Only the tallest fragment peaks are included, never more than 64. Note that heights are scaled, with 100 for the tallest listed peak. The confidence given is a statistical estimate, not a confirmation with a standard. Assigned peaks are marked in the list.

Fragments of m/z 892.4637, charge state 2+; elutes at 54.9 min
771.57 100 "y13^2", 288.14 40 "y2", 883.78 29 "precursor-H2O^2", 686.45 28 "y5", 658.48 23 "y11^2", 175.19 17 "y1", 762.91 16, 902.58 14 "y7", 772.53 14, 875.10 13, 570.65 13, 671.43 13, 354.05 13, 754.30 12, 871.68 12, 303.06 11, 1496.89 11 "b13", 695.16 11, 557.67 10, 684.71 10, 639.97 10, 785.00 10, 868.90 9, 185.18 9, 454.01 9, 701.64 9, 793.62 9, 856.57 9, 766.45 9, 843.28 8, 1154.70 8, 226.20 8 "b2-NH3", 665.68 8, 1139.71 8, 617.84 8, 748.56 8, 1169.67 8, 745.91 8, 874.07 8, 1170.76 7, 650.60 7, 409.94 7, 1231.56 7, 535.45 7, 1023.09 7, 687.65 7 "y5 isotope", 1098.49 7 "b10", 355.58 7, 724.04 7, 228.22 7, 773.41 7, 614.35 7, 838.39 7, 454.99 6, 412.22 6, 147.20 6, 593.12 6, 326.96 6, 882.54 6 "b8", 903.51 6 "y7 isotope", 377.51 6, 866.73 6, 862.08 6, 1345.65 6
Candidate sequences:
  LEPEALNDTDRLELR (firm)
Modified residues: none; Molecular formula: C75H126N22O28; Calculated monoisotopic mass: 1782.9112 Da; Bond coverage: 6 of 14; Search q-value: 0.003; From protein: N-acetyl-gamma-glutamyl-phosphate reductase (argC, A0A1S1P5A1); Stretches of unproven order: L1-E2, P3-E4, A5-D8, T9-D10, R11-E13

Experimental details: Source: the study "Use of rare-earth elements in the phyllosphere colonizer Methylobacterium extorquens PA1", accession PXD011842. Species of origin: Methylorubrum extorquens PA1. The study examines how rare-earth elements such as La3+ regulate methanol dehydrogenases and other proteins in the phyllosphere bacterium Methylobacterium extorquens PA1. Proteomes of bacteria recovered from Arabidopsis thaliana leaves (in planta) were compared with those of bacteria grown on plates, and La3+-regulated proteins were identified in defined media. Experimental condition: strain: PA1; material: bacterial cells; setting: in planta (Arabidopsis thaliana phyllosphere). Proteins were cut into peptides with trypsin. Spectra were acquired by HCD fragmentation; the instrument was Orbitrap Fusion. Expect fragment mass errors of up to 0.5 m/z.